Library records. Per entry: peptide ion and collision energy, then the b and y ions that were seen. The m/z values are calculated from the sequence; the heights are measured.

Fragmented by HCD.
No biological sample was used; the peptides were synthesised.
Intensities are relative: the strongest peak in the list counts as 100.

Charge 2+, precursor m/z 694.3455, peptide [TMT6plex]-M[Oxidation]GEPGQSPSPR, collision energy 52
> (175.119,49%) = y1
> (272.172,60%) = y2
> (434.227,5%) = b2
> (456.257,63%) = y4
> (543.289,23%) = y5
> (563.270,16%) = b3
> (671.347,12%) = y6
> (728.369,9%) = y7
> (825.421,100%) = y8
> (1011.485,33%) = y10

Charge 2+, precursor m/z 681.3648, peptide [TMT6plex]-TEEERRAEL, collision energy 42
> (331.218,39%) = b1
> (437.727,18%) = b5(2+)
> (460.260,71%) = b2
> (488.283,43%) = y4
> (515.778,34%) = b6(2+)
> (551.296,23%) = b7(2+)
> (589.303,95%) = b3
> (615.817,82%) = b8(2+)
> (644.384,59%) = y5
> (718.346,100%) = b4
> (902.469,20%) = y7

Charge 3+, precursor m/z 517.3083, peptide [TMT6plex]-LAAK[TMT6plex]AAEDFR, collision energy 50
> (175.119,52%) = y1
> (322.187,100%) = y2
> (343.254,19%) = b1
> (414.291,21%) = b2
> (421.797,11%) = b4(2+)
> (437.214,4%) = y3
> (457.315,9%) = b5(2+)
> (485.328,11%) = b3
> (492.834,2%) = b6(2+)
> (557.355,2%) = b7(2+)
> (614.869,2%) = b8(2+)
> (637.294,3%) = y5
> (708.331,3%) = y6

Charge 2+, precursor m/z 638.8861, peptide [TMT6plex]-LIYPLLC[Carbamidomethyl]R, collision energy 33
> (175.119,55%) = y1
> (335.150,12%) = y2
> (343.254,97%) = b1
> (448.234,3%) = y3
> (456.338,75%) = b2
> (561.318,3%) = y4
> (619.402,100%) = b3
> (658.370,69%) = y5
> (716.454,4%) = b4
> (821.434,70%) = y6
> (829.539,70%) = b5
> (934.518,90%) = y7
> (942.623,47%) = b6
> (1102.653,17%) = b7

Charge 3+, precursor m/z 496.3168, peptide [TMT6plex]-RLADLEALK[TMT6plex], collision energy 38
> (193.639,5%) = b1(2+)
> (245.184,3%) = y2(2+)
> (250.181,1%) = b2(2+)
> (285.700,3%) = b3(2+)
> (343.213,100%) = b4(2+)
> (376.276,37%) = y1
> (386.271,3%) = b1
> (399.755,4%) = b5(2+)
> (464.277,28%) = b6(2+)
> (489.360,24%) = y2
> (499.795,13%) = b7(2+)
> (556.337,5%) = b8(2+)
> (560.397,28%) = y3
> (685.419,10%) = b4
> (689.440,12%) = y4
> (798.503,3%) = b5
> (802.524,16%) = y5
> (927.546,7%) = b6
> (998.583,5%) = b7

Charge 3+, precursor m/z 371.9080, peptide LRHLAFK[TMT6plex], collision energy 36
> (204.129,16%) = b3(2+)
> (260.671,6%) = b4(2+)
> (262.176,1%) = y2(2+)
> (270.192,50%) = b2
> (296.190,2%) = b5(2+)
> (376.276,85%) = y1
> (407.251,100%) = b3
> (500.816,2%) = y6(2+)
> (520.335,13%) = b4
> (523.344,65%) = y2
> (591.373,6%) = b5
> (594.381,26%) = y3
> (707.465,2%) = y4